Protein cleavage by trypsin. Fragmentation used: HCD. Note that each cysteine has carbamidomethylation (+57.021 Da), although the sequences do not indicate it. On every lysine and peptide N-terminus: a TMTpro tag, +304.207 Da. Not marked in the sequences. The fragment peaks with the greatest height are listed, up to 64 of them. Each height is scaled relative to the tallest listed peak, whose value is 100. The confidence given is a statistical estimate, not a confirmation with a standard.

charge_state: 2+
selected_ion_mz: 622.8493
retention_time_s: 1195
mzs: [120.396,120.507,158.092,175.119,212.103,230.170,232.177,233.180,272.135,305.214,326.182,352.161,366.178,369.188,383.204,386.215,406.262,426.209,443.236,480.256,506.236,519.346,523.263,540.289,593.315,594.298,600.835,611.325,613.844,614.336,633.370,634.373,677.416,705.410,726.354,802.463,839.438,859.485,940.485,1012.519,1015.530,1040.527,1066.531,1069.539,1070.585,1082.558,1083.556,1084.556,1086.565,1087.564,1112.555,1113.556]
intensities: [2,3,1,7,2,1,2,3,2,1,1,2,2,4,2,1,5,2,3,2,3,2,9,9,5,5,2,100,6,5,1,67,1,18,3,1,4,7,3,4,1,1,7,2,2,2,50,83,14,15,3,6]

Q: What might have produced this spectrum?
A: TLDAPGPNR
Reliability: near certain

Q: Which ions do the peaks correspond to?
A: y(1)-NH3 at 158.092 | y(1) at 175.119 | internal-PN at 212.103 | y(2)-NH3 at 272.135 | tag ion at 305.214 | internal-PGPN at 366.178 | y(3)-NH3 at 369.188 | y(3) at 386.215 | b(1) at 406.262 | y(4)-NH3 at 426.209 | y(4) at 443.236 | b(2) at 519.346 | y(5)-NH3 at 523.263 | y(5) at 540.289 | y(6)-NH3 at 594.298 | y(6) at 611.325 | precursor-H2O++ at 613.844 | precursor-NH3++ at 614.336 | b(3) at 634.373 | a(4) at 677.416 | b(4) at 705.410 | y(7) at 726.354 | b(5) at 802.463 | y(8) at 839.438 | b(6) at 859.485 | b(8) at 1070.585

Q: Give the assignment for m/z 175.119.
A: m/z 175.119, ion y(1), the last residue (R), charge 1+.